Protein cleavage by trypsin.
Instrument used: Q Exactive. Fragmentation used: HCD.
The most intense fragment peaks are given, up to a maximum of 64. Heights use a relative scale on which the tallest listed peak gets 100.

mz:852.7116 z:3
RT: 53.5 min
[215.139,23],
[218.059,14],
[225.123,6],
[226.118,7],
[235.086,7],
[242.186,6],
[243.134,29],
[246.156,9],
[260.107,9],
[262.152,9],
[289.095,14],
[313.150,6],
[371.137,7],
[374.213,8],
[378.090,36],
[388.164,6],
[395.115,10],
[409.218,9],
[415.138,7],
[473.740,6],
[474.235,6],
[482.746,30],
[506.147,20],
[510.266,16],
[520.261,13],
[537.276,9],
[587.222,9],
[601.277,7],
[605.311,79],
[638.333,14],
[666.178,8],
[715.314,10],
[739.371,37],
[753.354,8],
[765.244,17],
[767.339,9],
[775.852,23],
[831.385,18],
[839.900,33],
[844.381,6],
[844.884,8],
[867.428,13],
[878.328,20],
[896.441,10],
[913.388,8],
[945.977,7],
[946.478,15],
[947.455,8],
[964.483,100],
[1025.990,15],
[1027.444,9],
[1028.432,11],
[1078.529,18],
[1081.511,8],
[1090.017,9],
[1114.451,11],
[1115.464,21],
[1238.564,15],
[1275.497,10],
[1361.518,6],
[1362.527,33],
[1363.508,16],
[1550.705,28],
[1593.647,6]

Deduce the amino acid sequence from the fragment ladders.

In neutral form, the 3+ precursor at m/z 852.7116 has a mass of 2555.113 Da.

The y ions, taken from the C-terminus, build up from water plus a proton (19.018):
y2 262.152: +243.134 = maybe D + K, or R + S; order not shown
y3 409.218: +147.066 = F
y4 510.266: +101.048 = T
y5 638.333: +128.067 = Q
y6 739.371: +101.038 = T
y7 867.428: +128.057 = Q
y8 964.483: +97.055 = P
y9 1078.529: +114.046 = N
y10 1238.564: +160.035 = C(+57.02)
y? 1550.705: +312.141 = residues left unassigned
From the end of the y ladder to the whole peptide (MH+): 1005.42 = residues left unassigned

b series, N-terminal end first, starting from the mass of a proton (1.007):
b2 218.059: +217.052 = maybe C(+57.02) + G; order not shown
b3 378.090: +160.031 = C(+57.02)
b4 506.147: +128.057 = Q
b5 666.178: +160.031 = C(+57.02)
b6 765.244: +99.066 = V
b7 878.328: +113.084 = L/I

Across the two ladders, b 878.328 to the complement of y 1550.705: 128.09 = K

These singly charged ions give only part of the sequence: [217.052]C(cam)QC(cam)VLK[312.141]C(cam)NPQTQTF[243.134]. Leu and Ile weigh the same, so both are written L.

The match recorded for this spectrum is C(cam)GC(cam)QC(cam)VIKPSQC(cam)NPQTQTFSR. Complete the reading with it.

The gap of 217.052 is C(cam)G, calculated 217.052.
The gap of 312.141 is PSQ, calculated 312.143.
The gap of 243.134 is SR, calculated 243.133.
Calculated mass 2555.114 Da; observed 2555.113 Da.

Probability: 0.99
What each peak is: 964.483 [y8]; 739.371 [y6]; 378.090 [b3]; 839.900 [y14^2+]; 482.746 [y8^2+]; 1550.705 [y13]; 775.852 [y13^2+]; 506.147 [b4]; 878.328 [b7]; 831.385 [y14-17^2+]; 1078.529 [y9]; 765.244 [b6]; 510.266 [y4]; 1238.564 [y10]; 1025.990 [y17^2+]; 946.478 [y8-18]; 218.059 [b2]; 638.333 [y5]; 289.095 [int. C(cam)Q]; 867.428 [y7]; 896.441 [y15^2+]; 262.152 [y2]; 260.107 [int. C(cam)V]; 587.222 [int. PSQC(cam)N]; 409.218 [y3]; 767.339 [y13-17^2+]; 1090.017 [y18^2+]; 1081.511 [y18-17^2+]; 666.178 [b5]; 947.455 [y8-17]; 945.977 [y16^2+]; 226.118 [int. PQ]; 313.150 [int. PSQ]; 474.235 [y8-17^2+]; 473.740 [y8-18^2+]; 242.186 [int. IK]; 388.164 [int. QC(cam)V]